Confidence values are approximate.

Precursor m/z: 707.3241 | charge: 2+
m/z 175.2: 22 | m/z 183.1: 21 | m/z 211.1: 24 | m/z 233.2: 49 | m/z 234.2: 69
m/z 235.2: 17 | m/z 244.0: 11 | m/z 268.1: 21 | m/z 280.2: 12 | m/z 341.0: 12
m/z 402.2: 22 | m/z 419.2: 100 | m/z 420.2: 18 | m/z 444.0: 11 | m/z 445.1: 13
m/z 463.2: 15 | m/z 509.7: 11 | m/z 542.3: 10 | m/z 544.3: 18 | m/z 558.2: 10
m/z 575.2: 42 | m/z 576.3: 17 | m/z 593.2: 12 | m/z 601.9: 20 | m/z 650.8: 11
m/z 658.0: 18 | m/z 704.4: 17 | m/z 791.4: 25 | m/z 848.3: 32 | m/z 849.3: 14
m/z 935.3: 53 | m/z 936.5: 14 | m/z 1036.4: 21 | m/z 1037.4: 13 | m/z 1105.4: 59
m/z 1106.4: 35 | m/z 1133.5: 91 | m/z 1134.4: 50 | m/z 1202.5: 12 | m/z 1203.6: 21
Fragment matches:
ion	m/z
y1	175.2
y3	419.2
y5	575.2
y6	704.4
y7	791.4
y8	848.3
y9	935.3
y10	1036.4
y11	1203.6
y12(2+)	650.8
b2	211.1
y3-17	402.2
y5-17	558.2
y11-98	1105.4
y12-98	1202.5
y12-98(2+)	601.9
b3-98	280.2
a2	183.1
y3 isotope	420.2
y5 isotope	576.3
y8 isotope	849.3
y9 isotope	936.5
y10 isotope	1037.4
y11-98 isotope	1106.4
Best match: LPS[Phospho]TSGSEGVPFR
Match confidence: favoured, 70%
Alternative assignments: LPST[Phospho]SGSEGVPFR - outside chance, 25%
Too few site-determining ions to place the modification firmly.
Source protein: Ephrin type-A receptor 2 (Epha2, Q03145); Protein positions: 896-908; Neutral mass: 1412.634 Da

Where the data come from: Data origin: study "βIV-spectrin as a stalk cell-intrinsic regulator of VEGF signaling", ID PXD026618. The sample material stems from Mus musculus. Recorded for this sample: material: endothelial cells; extract: phosphopeptide enrichment, Fe-NTA. The data come from Orbitrap Fusion Lumos. Fragments were measured at unit resolution, so match them within 0.5 m/z.